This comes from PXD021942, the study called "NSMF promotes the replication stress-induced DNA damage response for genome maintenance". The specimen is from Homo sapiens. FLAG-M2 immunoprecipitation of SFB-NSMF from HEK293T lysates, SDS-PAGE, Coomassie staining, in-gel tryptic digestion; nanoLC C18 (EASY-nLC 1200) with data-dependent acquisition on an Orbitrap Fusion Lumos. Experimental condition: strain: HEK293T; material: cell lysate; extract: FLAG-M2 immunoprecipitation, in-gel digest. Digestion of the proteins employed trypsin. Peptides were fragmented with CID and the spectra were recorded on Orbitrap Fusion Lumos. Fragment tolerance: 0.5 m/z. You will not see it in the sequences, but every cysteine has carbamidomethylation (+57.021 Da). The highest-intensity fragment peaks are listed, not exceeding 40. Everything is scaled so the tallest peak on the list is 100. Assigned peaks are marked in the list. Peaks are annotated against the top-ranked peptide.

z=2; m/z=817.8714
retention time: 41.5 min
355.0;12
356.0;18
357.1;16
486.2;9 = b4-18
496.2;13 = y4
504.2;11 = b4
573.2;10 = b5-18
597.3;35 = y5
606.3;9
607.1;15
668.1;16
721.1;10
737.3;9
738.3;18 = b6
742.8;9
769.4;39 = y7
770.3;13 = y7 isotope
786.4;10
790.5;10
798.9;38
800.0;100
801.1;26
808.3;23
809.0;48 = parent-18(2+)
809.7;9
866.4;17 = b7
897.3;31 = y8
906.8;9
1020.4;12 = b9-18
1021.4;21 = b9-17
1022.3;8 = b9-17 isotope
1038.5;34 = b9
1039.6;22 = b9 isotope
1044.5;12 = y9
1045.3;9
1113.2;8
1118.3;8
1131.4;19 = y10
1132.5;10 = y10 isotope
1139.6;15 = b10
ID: ENLFSFQTATTTM(+15.99)Q (firm, 99%)
Elemental formula: C70H107N17O26S
Calculated monoisotopic mass: 1633.7294 Da
Mass error: -0.7 ppm
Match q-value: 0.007
Organism: Homo sapiens
Neutral mass: 1633.728 Da
Residues whose order the peaks leave open: E1-F4, T8-A9, T11-Q14